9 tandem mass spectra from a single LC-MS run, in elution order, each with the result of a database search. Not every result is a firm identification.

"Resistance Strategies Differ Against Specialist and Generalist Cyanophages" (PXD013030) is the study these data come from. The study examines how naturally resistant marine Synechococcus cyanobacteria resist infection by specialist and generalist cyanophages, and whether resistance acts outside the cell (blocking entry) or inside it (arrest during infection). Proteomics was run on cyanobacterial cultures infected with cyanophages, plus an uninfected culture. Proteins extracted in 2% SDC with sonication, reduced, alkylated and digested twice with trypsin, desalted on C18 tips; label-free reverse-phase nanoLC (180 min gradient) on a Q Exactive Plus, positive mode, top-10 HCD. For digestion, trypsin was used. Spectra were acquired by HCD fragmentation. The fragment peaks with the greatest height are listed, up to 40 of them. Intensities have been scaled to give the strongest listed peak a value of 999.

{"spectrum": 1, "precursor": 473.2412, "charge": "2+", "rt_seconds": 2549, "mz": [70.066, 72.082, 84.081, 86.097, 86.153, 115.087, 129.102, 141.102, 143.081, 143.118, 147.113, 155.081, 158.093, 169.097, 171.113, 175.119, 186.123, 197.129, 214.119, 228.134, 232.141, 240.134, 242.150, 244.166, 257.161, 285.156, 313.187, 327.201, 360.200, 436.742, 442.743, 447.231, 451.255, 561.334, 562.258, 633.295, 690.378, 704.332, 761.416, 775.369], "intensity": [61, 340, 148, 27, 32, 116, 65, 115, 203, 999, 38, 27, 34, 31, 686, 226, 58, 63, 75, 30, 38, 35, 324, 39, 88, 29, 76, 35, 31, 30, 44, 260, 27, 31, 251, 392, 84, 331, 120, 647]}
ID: AVAAADSQGR
Chance of being right: 0.99
Lower-ranked matches: none close
Modified residues: none; Molecular formula: C37H64N14O15; Theoretical neutral mass: 944.4676 Da; Error: +0.3 ppm; Explained intensity: 80%; Residues the ladder does not order: A1-V2
Matched peaks: y1 at 175.119 | y2 at 232.141 | y3 at 360.200 | y4 at 447.231 | y5 at 562.258 | y6 at 633.295 | y7 at 704.332 | y8 at 775.369 | b2 at 171.113 | b3 at 242.150 | b4 at 313.187 | y1-NH3 at 158.093 | a2 at 143.118 | int AA-CO at 115.087 | int AA at 143.081 | int AAA at 214.119 | immonium V at 72.082

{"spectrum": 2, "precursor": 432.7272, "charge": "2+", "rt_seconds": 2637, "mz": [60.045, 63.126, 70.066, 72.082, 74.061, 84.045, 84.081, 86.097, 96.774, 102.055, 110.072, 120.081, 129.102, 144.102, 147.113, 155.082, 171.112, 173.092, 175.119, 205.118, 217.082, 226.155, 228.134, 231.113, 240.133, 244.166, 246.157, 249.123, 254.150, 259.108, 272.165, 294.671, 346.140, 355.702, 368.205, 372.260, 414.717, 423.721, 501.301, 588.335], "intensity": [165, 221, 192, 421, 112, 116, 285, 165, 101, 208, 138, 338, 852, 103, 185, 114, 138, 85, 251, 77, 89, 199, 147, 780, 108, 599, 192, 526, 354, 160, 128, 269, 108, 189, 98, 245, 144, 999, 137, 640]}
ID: EFSEKPK
Chance of being right: 0.99
Lower-ranked matches: none close
Modified residues: none; Molecular formula: C39H61N9O13; Theoretical neutral mass: 863.4389 Da; Error: +1.1 ppm; Explained intensity: 62%; Residues the ladder does not order: none
Matched peaks: y1 at 147.113 | y2 at 244.166 | y3 at 372.260 | y4 at 501.301 | y5 at 588.335 | y5²⁺ at 294.671 | y6²⁺ at 368.205 | y1-H2O at 129.102 | y2-H2O at 226.155 | b2-H2O at 259.108 | b3-H2O at 346.140 | a1 at 102.055 | a2 at 249.123 | parent-H2O²⁺ at 423.721 | int SE at 217.082 | immonium S at 60.045 | immonium P at 70.066 | immonium E-H2O at 84.045 | immonium K-NH3 at 84.081 | immonium F at 120.081

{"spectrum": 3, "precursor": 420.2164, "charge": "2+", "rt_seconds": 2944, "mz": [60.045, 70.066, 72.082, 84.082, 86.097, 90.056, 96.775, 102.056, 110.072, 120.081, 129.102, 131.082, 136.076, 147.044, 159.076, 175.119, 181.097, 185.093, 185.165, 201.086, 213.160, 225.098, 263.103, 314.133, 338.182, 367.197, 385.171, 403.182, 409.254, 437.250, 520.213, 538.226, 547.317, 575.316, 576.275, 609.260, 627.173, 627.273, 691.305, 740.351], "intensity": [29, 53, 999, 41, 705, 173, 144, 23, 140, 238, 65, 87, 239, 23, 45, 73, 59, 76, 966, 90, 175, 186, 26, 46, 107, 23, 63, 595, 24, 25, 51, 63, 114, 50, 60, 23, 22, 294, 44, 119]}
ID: VISHPSEA
Chance of being right: 0.99
Lower-ranked matches: none close
Modified residues: none; Molecular formula: C36H58N10O13; Theoretical neutral mass: 838.4185 Da; Error: -0.3 ppm; Explained intensity: 77%; Residues the ladder does not order: S3-H4, P5-E7
Matched peaks: y1 at 90.056 | y4 at 403.182 | y6 at 627.273 | y7 at 740.351 | b2 at 213.160 | b4 at 437.250 | y2-H2O at 201.086 | y4-H2O at 385.171 | y6-H2O at 609.260 | a2 at 185.165 | a4 at 409.254 | int PS at 185.093 | int SH at 225.098 | int PSE at 314.133 | int ISH at 338.182 | immonium S at 60.045 | immonium P at 70.066 | immonium V at 72.082 | immonium L/I at 86.097 | immonium E at 102.056 | immonium H at 110.072

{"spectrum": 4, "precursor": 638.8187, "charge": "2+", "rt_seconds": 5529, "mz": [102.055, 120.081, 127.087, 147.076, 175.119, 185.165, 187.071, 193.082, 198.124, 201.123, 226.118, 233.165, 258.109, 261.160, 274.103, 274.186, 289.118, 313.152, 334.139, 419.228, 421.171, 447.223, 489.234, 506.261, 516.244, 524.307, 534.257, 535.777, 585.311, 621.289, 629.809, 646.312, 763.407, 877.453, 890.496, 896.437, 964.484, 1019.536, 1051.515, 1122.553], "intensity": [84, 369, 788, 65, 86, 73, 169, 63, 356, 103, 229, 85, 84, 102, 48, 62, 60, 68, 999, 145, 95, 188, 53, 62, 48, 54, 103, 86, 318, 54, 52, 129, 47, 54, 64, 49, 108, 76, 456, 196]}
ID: [Carbamidomethyl]-PASSNFQEAIR
Chance of being right: 0.80
Lower-ranked matches: none close
Matched peaks: y1 at 175.119 | y6 at 763.407 | y7 at 877.453 | y8 at 964.484 | y9 at 1051.515 | y10 at 1122.553 | b2 at 226.118 | b3 at 313.152 | a1 at 127.087 | a2 at 198.124 | parent-H2O²⁺ at 629.809 | int QE at 258.109 | int SSN at 289.118 | immonium E at 102.055 | immonium F at 120.081

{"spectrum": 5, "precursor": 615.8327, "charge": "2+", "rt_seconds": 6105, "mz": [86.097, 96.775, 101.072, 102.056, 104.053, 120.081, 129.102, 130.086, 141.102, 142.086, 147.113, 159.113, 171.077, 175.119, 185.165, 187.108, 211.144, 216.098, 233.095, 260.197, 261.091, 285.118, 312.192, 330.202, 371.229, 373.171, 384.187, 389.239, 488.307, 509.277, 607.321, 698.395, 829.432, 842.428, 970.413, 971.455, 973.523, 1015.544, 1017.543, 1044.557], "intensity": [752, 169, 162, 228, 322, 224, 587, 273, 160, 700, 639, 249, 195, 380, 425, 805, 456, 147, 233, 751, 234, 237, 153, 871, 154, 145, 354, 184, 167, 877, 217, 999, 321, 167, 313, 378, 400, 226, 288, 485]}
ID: K[Carboxymethyl]ADQLEVELK
Chance of being right: 0.75
Lower-ranked matches: none close
Matched peaks: y1 at 147.113 | y2 at 260.197 | y3 at 389.239 | y4 at 488.307 | y8 at 973.523 | y9 at 1044.557 | b3 at 373.171 | b7 at 842.428 | y1-H2O at 129.102 | y1-NH3 at 130.086 | y3-H2O at 371.229 | a1 at 159.113 | parent-NH3²⁺ at 607.321 | immonium L/I at 86.097 | immonium Q at 101.072 | immonium E at 102.056

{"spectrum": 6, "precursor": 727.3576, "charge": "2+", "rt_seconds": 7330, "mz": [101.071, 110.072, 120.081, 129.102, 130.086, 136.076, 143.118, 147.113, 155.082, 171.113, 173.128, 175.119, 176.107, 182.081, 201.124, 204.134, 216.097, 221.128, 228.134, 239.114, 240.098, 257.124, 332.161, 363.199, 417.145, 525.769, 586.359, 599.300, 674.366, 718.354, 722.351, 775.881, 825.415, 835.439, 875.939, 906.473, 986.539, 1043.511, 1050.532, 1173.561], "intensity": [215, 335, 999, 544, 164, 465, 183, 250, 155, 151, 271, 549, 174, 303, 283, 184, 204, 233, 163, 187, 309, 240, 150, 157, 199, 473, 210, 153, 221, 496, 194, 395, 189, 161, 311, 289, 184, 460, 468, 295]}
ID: QQFPGM[Oxidation]YPTLAGK
Chance of being right: 0.80
Lower-ranked matches: none close
Matched peaks: y1 at 147.113 | y2 at 204.134 | y6 at 586.359 | y10 at 1050.532 | y10²⁺ at 525.769 | y11²⁺ at 599.300 | b2 at 257.124 | y1-H2O at 129.102 | y1-NH3 at 130.086 | y10-CH4SO at 986.539 | b2-H2O at 239.114 | b2-NH3 at 240.098 | a1 at 101.071 | parent-H2O²⁺ at 718.354 | int PG at 155.082 | immonium F at 120.081 | immonium Y at 136.076

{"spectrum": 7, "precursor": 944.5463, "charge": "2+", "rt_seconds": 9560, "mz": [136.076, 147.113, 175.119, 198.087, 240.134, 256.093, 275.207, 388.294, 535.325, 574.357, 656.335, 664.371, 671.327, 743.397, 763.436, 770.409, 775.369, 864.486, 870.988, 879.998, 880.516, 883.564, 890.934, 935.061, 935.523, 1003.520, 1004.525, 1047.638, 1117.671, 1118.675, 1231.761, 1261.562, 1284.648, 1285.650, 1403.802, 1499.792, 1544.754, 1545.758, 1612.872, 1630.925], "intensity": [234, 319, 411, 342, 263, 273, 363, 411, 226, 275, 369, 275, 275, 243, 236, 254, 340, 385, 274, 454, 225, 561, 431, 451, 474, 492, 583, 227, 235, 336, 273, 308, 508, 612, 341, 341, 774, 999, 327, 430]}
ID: KEGGLGDLAYPLVADLKK via the M+1 peak
Chance of being right: 0.80
Lower-ranked matches: none close
Matched peaks: y1 at 147.113 | y2 at 275.207 | y3 at 388.294 | y5 at 574.357 | y8 at 883.564 | y10 at 1117.671 | y17²⁺ at 879.998 | b8 at 770.409 | b10 at 1004.525 | b15 at 1499.792 | b16 at 1612.872 | b17²⁺ at 870.988 | b2-H2O at 240.134 | parent-NH3²⁺ at 935.523 | immonium Y at 136.076 | y10 13C at 1118.675

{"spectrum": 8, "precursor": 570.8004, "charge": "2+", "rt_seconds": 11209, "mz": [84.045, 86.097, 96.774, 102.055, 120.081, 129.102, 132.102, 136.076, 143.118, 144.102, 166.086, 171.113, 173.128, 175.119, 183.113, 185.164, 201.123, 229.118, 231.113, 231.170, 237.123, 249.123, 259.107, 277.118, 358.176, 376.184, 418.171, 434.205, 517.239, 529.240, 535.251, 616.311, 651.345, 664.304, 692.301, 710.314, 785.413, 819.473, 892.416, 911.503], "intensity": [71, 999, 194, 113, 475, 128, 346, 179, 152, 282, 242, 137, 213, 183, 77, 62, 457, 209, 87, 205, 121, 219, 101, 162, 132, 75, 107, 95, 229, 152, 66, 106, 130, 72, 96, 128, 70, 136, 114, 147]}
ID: EFVGGGYVTVL
Chance of being right: 0.99
Lower-ranked matches: none close
Modified residues: none; Molecular formula: C54H81N11O16; Theoretical neutral mass: 1139.5863 Da; Error: -0.0 ppm; Explained intensity: 59%; Residues the ladder does not order: E1-F2, G4-Y7, V8-T9
Matched peaks: y1 at 132.102 | y2 at 231.170 | b2 at 277.118 | b3 at 376.184 | b7 at 710.314 | b2-H2O at 259.107 | b3-H2O at 358.176 | b6-H2O at 529.240 | b7-H2O at 692.301 | b9-H2O at 892.416 | a1 at 102.055 | a2 at 249.123 | int VT-CO at 173.128 | int VT-H2O at 183.113 | int VT at 201.123 | immonium E-H2O at 84.045 | immonium L/I at 86.097 | immonium F at 120.081 | immonium Y at 136.076

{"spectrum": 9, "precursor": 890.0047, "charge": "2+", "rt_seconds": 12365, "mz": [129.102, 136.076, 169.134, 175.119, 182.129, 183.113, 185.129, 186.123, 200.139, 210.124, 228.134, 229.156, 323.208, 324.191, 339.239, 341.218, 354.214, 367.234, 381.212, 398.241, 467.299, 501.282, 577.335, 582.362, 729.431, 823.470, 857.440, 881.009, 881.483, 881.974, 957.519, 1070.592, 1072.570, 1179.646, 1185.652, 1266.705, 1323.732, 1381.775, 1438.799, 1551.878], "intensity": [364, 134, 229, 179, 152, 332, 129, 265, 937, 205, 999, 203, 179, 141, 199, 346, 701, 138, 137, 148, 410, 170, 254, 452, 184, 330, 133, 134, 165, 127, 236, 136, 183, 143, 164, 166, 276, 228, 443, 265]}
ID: QVIGPVLDVEFPAGKLP
Chance of being right: 0.99
Lower-ranked matches: none close
Modified residues: none; Molecular formula: C84H135N19O23; Theoretical neutral mass: 1777.9978 Da; Error: -1.7 ppm; Explained intensity: 74%; Residues the ladder does not order: Q1-V2, P5-V6, D8-E10, P12-K15, L16-P17
Matched peaks: y2 at 229.156 | y6 at 582.362 | y7 at 729.431 | y10 at 1072.570 | y11 at 1185.652 | y13 at 1381.775 | y14 at 1438.799 | y15 at 1551.878 | b2 at 228.134 | b3 at 341.218 | b4 at 398.241 | y3-H2O at 339.239 | y12-H2O at 1266.705 | b2-H2O at 210.124 | b3-H2O at 323.208 | b3-NH3 at 324.191 | b4-NH3 at 381.212 | b6-NH3 at 577.335 | b11-H2O at 1179.646 | b16-H2O²⁺ at 823.470 | a2 at 200.139 | parent-H2O²⁺ at 881.009 | int GK at 186.123 | int PAGK at 354.214 | int VIGP at 367.234 | int PAGKL at 467.299